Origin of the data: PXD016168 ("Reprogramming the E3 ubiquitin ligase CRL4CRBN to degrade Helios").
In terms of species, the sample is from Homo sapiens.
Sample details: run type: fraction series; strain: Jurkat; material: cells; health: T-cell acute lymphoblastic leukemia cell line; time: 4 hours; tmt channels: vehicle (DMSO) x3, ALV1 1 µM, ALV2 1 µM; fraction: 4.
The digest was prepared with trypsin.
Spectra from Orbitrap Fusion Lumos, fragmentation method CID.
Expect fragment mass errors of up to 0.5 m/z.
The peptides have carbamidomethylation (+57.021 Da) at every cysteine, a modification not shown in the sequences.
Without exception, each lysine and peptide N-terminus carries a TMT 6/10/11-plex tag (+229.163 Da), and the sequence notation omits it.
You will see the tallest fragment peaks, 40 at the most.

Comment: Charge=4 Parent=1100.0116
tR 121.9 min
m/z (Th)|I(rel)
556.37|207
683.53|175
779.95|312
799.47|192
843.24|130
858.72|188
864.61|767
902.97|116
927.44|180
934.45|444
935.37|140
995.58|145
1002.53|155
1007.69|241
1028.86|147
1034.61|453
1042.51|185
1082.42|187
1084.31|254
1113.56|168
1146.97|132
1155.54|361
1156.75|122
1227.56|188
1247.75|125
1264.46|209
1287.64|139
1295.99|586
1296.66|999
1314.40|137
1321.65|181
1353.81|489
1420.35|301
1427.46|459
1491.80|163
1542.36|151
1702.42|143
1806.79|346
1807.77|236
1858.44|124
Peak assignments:
- 934.45: y9+
- 1314.40: y12+ +EHN
- 779.95: y14++ +M[Oxidation]P
- 1034.61: y19++
- 1146.97: y21++ +SH
- 1247.75: y23++ +TT
- 1295.99: y24++ +P
- 864.61: y24+++
- 1353.81: y25++ +D
- 902.97: y25+++
- 1427.46: y26++ +F
- 1491.80: y27++ +E
- 556.37: b3+ +NVL
- 799.47: b5+ +GW
- 927.44: b6+ +Q
- 1042.51: b7+ +D
- 1113.56: b8+ +A
- 1227.56: b9+ +N
- 1806.79: b14+
- 1420.35: b24++
- 1155.54: b29+++
- 1542.36: b26++ or y28++
- 935.37: y9+ 13C
- 1807.77: b14+ 13C
Peptide call: NVLGWQDANSTEFDPTTSHPVVVDM[Oxidation]PEHNPGQMGGTMR
Posterior probability: 0.50
Lower-ranked matches: NVLGWQDANSTEFDPTTSHPVVVDMPEHNPGQM[Oxidation]GGTMR (0.25); NVLGWQDANSTEFDPTTSHPVVVDMPEHNPGQMGGTM[Oxidation]R (0.15)
The doubt is over which residue is modified.
Organism: Homo sapiens